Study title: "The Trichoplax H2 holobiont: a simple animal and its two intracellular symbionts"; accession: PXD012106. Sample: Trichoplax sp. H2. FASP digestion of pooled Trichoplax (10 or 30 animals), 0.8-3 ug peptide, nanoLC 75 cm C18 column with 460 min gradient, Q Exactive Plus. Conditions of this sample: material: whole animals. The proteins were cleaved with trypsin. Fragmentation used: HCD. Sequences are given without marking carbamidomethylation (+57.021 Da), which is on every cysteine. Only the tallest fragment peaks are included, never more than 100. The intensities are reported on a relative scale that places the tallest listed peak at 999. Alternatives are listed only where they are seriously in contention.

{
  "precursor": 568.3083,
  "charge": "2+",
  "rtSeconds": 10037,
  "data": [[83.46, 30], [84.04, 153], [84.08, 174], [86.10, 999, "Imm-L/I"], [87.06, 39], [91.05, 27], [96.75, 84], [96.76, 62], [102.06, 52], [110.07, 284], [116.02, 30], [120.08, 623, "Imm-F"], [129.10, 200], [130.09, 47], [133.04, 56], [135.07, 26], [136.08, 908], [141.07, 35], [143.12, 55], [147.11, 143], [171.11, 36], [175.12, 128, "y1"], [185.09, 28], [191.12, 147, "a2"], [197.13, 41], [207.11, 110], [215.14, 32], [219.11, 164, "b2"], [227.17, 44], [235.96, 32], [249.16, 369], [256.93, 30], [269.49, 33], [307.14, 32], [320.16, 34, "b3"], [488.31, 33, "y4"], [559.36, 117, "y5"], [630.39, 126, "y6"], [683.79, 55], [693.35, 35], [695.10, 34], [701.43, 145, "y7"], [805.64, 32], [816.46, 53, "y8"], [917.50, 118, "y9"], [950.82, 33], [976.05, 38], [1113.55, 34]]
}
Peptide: FATDAAATVLR (prob. 99%)
Mods: none | Error: -1.1 ppm | Explained intensity: 44% | Backbone bonds with an ion: 7 of 10 | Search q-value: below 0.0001 | Observed mass: 1134.602 Da | Stretches of unproven order: F1-A2, T8-L10